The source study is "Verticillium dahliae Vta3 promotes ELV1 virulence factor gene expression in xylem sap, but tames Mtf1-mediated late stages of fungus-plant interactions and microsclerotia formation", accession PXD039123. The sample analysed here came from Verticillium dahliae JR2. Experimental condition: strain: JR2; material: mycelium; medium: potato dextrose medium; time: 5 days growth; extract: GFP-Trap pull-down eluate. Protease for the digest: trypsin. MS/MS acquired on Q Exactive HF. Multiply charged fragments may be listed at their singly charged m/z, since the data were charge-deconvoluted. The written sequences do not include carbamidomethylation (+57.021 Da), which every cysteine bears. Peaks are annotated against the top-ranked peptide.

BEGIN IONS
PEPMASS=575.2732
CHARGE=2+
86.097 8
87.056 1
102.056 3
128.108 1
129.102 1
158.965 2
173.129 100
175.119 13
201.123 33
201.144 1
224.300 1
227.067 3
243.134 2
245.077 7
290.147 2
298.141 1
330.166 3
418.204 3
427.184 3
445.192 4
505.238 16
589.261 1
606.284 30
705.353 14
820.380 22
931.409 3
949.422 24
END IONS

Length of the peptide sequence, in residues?
10 amino acid residues.

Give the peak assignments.
175.119  y1+ +R
290.147  y2+ +D
418.204  y3+ +Q
505.238  y4+ +S
606.284  y5+ +T
705.353  y6+ +V
820.380  y7+ +D
949.422  y8+ +E
201.123  b2+ +SL
330.166  b3+ +E
445.192  b4+ +D
589.261  y5-NH3+
931.409  y8-H2O+
427.184  b4-H2O+
173.129  a2+
227.067  int. ED-H2O
243.134  int. LE
245.077  int. ED
86.097  imm(L/I)
102.056  imm(E)

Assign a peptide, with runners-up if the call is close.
{"SLEDVTSQDR": "99%"}